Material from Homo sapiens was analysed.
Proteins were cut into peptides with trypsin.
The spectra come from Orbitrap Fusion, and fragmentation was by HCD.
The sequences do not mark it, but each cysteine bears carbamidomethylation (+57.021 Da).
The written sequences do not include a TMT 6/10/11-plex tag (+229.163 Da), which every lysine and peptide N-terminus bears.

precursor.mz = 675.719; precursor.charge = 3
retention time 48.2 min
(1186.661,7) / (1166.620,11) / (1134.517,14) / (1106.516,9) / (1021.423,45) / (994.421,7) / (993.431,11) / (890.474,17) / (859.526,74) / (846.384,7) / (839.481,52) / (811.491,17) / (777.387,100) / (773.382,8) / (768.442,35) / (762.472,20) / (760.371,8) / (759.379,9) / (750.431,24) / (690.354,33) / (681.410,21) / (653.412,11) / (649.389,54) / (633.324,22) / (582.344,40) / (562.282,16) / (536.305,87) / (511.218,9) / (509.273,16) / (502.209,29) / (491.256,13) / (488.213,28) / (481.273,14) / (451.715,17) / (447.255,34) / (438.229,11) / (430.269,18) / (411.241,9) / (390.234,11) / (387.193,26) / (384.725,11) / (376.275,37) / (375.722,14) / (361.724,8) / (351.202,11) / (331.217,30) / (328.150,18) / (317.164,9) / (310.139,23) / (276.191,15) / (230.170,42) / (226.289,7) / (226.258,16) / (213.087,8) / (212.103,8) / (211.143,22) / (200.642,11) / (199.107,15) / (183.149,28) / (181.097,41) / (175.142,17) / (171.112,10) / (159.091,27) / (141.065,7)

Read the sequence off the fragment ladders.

Neutral mass 2024.135 Da (precursor m/z 675.719, 3+).

The y-ion series, read from the C-terminus, with a start of 19.018 (water plus a proton):
y1 376.275: +357.257 = K(+229.16)
y2 536.305: +160.030 = C(+57.02)
y3 649.389: +113.084 = L/I
y4 762.472: +113.083 = L/I
y5 859.526: +97.054 = P
y? 1186.661: +327.135 = a gap, not read here
Gap between the last y ion and the whole peptide (MH+): 838.48 = a gap, not read here

We read the b series from the N-terminus, starting from a proton (1.007):
b1 331.217: +330.210 = T with the terminal +229.16
b? 582.344: +251.127 = a gap, not read here
b? 681.410: +99.066 = V
b? 768.442: +87.032 = S
b? 839.481: +71.039 = A
b? 1166.620: +327.139 = a gap, not read here

Reading, N- to C-terminus: T(251.127 Da)VSA(327.139 Da)PLLCK (unresolved stretches are given as masses). Each L may be isoleucine.

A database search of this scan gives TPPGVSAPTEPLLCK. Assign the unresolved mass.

251.127 = PPG (calculated 251.127)
327.139 = PTE (calculated 327.143)
Whole peptide: calculated 2024.138 Da, measured 2024.135.

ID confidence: 0.99
Explained peaks:
y2: 536.31
y5: 859.53
y3: 649.39
b7: 839.48
tag ion: 230.17
b4: 582.34
y1: 376.28
b6: 768.44
b1: 331.22
b6-H2O: 750.43
int(PTE-H2O): 310.14
b5: 681.41
y4: 762.47
int(PTE): 328.15
y5++: 430.27
int(PPGVSA): 509.27
b10: 1166.62
a5: 653.41
int(PPGV): 351.20
y8: 1186.66